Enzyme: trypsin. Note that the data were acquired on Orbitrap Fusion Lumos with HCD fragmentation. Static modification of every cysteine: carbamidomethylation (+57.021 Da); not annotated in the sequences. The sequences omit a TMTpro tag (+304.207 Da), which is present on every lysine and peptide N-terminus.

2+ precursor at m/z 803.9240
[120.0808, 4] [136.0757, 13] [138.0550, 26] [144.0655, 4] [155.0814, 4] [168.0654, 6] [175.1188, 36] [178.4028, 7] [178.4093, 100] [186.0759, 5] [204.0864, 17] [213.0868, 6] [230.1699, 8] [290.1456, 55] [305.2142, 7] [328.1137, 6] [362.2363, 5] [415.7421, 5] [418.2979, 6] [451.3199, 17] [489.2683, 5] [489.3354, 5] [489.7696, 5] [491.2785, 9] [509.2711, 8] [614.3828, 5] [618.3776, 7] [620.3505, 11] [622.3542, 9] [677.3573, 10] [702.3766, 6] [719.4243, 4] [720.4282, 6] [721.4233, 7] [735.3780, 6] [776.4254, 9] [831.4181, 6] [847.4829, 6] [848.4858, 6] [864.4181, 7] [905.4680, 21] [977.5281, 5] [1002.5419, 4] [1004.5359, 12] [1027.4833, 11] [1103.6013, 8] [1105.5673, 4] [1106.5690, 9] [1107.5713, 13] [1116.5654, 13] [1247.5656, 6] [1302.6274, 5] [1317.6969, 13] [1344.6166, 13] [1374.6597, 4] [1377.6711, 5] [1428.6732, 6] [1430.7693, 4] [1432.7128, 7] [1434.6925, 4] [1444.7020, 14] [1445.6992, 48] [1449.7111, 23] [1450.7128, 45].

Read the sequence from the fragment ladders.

Precursor (2+) at m/z 803.9240: neutral mass 1605.833 Da.

y ladder, read from the C-terminal end, beginning with water plus a proton (19.018):
y1 175.1188: +156.1010 = R
y2 290.1456: +115.0268 = D
y? 702.3766: +412.2310 = a gap (residues unknown)
y? 831.4181: +129.0415 = E
y? 1116.5654: +285.1473 = possibly E + R, or V + W
Going from the last y ion to the whole peptide (MH+): 490.28 = possibly W, or A + D, or E + G, after taking off the terminal +304.21

Beginning at a proton (1.007), read the b ions from the N-terminus:
b1 362.2363: +361.2290 = G with the terminal +304.21
b2 491.2785: +129.0422 = E
b3 677.3573: +186.0788 = W
b4 776.4254: +99.0681 = V
b5 905.4680: +129.0426 = E
b6 1004.5359: +99.0679 = V
b7 1103.6013: +99.0654 = V
b9 1317.6969: +214.0956 = possibly D + V
Difference between MH+ less water and the last b ion: 271.13 = possibly D + R

That gives GEWVEVV<gap 214.0956>DR; these steps do not settle the rest.

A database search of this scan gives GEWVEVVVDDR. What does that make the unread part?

214.0956 Da is VD, whose residues add up to 214.095.
Total: 1605.832 Da calculated, 1605.833 Da from the precursor.

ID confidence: 0.99
What each peak is:
ion	m/z
y2	290.1456
y1	175.1188
b5	905.4680
b9	1317.6969
y9	1116.5654
b6	1004.5359
b3	677.3573
b4	776.4254
b2	491.2785
b7	1103.6013
intact tag	305.2142
y6	702.3766
y7	831.4181
b1	362.2363